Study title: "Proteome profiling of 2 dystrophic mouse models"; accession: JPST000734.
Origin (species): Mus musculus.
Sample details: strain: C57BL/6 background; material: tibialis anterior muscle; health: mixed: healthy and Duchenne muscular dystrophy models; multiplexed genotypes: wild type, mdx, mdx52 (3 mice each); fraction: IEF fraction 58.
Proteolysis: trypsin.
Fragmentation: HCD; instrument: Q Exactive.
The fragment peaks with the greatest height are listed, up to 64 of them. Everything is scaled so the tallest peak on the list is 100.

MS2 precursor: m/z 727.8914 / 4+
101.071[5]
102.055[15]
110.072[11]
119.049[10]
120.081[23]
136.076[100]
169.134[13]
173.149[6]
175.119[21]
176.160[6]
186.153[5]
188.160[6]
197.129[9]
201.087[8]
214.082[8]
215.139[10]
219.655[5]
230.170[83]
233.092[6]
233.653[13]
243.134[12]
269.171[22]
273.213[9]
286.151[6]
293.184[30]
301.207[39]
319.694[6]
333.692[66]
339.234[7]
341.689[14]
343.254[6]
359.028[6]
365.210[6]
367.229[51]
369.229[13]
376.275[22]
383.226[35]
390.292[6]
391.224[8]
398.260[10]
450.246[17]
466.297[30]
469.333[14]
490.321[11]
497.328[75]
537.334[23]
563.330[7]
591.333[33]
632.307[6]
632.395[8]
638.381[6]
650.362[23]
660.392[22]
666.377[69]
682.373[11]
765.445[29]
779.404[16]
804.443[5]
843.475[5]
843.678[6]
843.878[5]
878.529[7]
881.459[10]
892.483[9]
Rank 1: unknown